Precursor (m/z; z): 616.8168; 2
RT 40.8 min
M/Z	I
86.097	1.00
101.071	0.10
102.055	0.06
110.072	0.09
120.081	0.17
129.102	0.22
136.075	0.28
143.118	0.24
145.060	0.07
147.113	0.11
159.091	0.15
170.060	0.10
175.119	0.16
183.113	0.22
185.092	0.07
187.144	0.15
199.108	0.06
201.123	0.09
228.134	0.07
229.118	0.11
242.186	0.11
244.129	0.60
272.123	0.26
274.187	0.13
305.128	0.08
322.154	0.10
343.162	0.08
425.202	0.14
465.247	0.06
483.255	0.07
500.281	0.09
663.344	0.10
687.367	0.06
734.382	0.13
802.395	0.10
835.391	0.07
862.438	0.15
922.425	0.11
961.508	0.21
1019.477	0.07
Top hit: (cam)-DVVQAYPEVR, 70%
Measured neutral mass: 1231.619 Da
Fragment matches: 101.071 (imm Q), 102.055 (imm E), 136.075 (imm Y), 145.060 (a1), 175.119 (y1), 244.129 (a2), 272.123 (b2), 274.187 (y2), 483.255 (y4-NH3), 500.281 (y4), 663.344 (y5), 734.382 (y6), 862.438 (y7), 961.508 (y8)

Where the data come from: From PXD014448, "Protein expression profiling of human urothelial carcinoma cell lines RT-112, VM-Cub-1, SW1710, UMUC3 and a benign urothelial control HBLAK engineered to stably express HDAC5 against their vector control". Sample organism: Homo sapiens. The sample: strain: RT-112; material: cultured cells; genotype: HDAC5 overexpression (lentiviral); health: urothelial carcinoma; medium: DMEM GlutaMAX with 10% fetal calf serum. The digest was prepared with trypsin. The instrument was Q Exactive, and the fragmentation method was HCD.